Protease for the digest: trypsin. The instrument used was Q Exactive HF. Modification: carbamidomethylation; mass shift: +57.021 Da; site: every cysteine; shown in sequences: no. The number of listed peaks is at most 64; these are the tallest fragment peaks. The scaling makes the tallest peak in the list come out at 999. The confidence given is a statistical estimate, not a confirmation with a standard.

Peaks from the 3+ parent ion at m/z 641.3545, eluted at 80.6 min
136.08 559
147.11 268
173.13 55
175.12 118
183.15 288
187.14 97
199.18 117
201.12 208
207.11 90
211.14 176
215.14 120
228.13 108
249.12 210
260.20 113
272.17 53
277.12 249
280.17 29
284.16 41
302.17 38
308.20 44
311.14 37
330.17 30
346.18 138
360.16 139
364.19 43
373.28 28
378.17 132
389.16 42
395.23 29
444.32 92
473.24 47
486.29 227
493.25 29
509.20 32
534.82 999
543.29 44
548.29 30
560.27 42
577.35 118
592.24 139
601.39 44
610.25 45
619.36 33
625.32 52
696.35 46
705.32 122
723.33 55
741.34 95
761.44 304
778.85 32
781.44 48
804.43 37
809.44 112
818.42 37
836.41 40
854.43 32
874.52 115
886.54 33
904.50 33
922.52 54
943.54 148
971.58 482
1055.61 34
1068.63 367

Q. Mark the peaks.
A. y1 147.11; y2 260.20; y3 373.28; y3(2+) 187.14; y4 444.32; y7 761.44; y8 874.52; y9 971.58; y9(2+) 486.29; y10 1068.63; y10(2+) 534.82; b2 277.12; b3 378.17; b6 741.34; b7 854.43; b3-H2O 360.16; b4-H2O 473.24; b5-H2O 560.27; b6-H2O 723.33; b7-H2O 836.41; a2 249.12; internal LS-CO 173.13; internal LP-CO 183.15; internal LS 201.12; internal LP 211.14; internal TL 215.14; internal TLS-H2O 284.16; internal TLS 302.17; internal LPP 308.20; internal LSY-H2O 346.18; internal LSY 364.19; internal STEA 389.16; internal PPLS 395.23; internal PPLSTE 625.32; immonium Y 136.08

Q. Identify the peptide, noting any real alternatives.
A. FETLSYLPPLSTEALLK
Estimated probability: 0.99